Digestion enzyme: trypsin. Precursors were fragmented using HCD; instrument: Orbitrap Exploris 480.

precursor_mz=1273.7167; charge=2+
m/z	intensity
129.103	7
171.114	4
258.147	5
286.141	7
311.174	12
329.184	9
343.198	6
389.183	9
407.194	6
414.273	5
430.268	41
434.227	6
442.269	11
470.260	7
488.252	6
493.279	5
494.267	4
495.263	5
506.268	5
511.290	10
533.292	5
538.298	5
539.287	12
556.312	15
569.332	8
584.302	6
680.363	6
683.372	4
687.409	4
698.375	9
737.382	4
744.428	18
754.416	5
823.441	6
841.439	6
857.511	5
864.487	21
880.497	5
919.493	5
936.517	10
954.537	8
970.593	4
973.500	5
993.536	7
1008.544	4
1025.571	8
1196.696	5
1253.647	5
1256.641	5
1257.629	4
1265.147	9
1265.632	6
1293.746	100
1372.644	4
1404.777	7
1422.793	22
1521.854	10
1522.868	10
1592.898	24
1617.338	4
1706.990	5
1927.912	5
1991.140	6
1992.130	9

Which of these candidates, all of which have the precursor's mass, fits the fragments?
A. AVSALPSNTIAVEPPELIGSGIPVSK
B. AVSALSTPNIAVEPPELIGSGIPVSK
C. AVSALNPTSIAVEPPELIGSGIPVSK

Choose C, AVSALNPTSIAVEPPELIGSGIPVSK. Matched ions (b and y): 17 for A, 17 for B and 19 for C.

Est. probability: 99%
Interpreted peaks: y1-18 129.10, b2 171.11, b3 258.15, internal PTS 286.14, b4-18 311.17, b4 329.18, a5 414.27, y4 430.27, b5 442.27, internal PTSIA 470.26, b6-18 538.30, b6-17 539.29, b6 556.31, internal PTSIAV 569.33, y7 687.41, b8-17 737.38, y8 744.43, b8 754.42, b9-18 823.44, b9 841.44, y9 857.51, b10-18 936.52, b10 954.54, y10 970.59, b11-17 1008.54, b11 1025.57, y12 1196.70, y13 1293.75, y14-18 1404.78, y14 1422.79, y15 1521.85, y15 iso1 1522.87, y16 1592.90